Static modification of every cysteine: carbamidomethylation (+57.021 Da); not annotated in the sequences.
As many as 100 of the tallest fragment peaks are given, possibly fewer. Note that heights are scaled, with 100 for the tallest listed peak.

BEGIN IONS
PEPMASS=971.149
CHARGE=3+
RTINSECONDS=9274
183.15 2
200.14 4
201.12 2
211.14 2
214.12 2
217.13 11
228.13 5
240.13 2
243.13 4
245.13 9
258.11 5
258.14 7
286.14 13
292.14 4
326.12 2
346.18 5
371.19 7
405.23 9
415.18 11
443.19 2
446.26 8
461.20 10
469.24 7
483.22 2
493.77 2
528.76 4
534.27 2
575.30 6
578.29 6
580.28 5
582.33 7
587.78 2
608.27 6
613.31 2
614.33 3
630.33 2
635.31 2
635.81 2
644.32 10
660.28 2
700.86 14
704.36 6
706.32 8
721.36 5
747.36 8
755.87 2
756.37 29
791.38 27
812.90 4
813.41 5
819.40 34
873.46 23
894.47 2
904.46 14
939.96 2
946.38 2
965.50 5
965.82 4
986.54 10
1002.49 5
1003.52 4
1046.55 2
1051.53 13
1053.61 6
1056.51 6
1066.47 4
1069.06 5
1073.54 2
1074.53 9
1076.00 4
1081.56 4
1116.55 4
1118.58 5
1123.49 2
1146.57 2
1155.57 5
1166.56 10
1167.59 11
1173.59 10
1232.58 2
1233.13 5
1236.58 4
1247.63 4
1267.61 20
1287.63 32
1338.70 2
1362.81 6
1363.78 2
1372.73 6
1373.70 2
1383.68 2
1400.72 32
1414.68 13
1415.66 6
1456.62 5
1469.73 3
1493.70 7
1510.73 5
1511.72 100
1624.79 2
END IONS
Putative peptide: DGIEPGHIPGTVNIPFTDFLSQ(+0.98)EGLEK [very strong, 99%]
Modified residues: deamidation on Q22; Explained intensity: 74%; Organism: Homo sapiens; Residues the ladder does not order: D1-I3, P5-H7, P9-T11, S21-Q22, G24-K27
Labelled peaks:
- 1511.72: y13
- 819.40: b8
- 1400.72: b14
- 1287.63: b13
- 756.37: y13++
- 791.38: y7
- 1267.61: y11
- 700.86: b14++
- 904.46: y8
- 286.14: b3
- 1051.53: y9
- 1414.68: y12
- 217.13: internal PF-CO
- 415.18: b4
- 644.32: b13++
- 1173.59: b12
- 1166.56: y10
- 461.20: internal PFTD
- 245.13: internal PF
- 1074.53: b11
- 405.23: internal PGHI
- 706.32: b7
- 446.26: y4
- 747.36: y13-H2O++
- 469.24: internal PGTVN
- 258.14: a3
- 1493.70: y13-H2O
- 582.33: internal PGTVNI
- 578.29: b12-H2O++
- 1056.51: b11-H2O
- 575.30: y5
- 608.27: internal PFTDF
- 1372.73: a14
- 228.13: internal NI
- 721.36: internal PFTDFL
- 1155.57: b12-H2O
- 346.18: internal PFT
- 813.41: y14++ isotope
- 292.14: internal PGH
- 243.13: internal IE
- 200.14: internal NI-CO
- 528.76: b11-H2O++
- 812.90: y14++
- 635.81: b13-H2O++ isotope
- 183.15: internal IP-CO
- 635.31: b13-H2O++
- 214.12: internal VN
- 1383.68: b14-NH3
- 201.12: internal TV
- 211.14: internal IP

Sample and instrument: Organism(s): Homo sapiens. Proteins were digested with trypsin. The fragmentation method was HCD.